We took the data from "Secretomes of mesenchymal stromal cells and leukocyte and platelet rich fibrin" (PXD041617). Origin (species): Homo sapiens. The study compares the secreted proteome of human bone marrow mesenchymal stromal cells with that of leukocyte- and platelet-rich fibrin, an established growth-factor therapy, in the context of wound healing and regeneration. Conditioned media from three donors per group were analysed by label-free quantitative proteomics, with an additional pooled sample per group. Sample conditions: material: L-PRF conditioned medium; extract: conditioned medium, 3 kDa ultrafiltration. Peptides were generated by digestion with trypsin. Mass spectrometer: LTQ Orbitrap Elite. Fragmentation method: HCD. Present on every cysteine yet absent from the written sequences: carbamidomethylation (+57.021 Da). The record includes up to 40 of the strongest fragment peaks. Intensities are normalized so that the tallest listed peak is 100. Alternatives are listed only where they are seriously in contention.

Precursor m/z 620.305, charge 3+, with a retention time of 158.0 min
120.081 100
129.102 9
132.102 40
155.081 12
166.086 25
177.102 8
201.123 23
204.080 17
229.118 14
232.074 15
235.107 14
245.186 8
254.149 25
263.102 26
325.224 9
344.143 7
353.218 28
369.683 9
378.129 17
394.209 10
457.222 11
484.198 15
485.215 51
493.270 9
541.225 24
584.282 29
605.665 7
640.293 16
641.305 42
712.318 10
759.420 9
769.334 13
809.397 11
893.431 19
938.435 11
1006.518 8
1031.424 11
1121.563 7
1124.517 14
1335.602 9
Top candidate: CAPGVVGPAEADIDFDII
Match confidence: high, 99%
Elemental formula: C82H127N19O28S; Explained intensity: 69%; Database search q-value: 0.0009
Fragment matches: Imm-F at 120.081, b5 at 485.215, b7 at 641.305, y1 at 132.102, b6 at 584.282, int(PGVV) at 353.218, int(DF) at 263.102, int(PGV) at 254.149, int(DI-CO) at 201.123, a2 at 204.080, int(DFD) at 378.129, b2 at 232.074, int(DF-CO) at 235.107, int(DI) at 229.118, b12 at 1124.517, int(PG) at 155.081, b10 at 938.435, a5 at 457.222, b9 at 809.397, y2 at 245.186, int(DID) at 344.143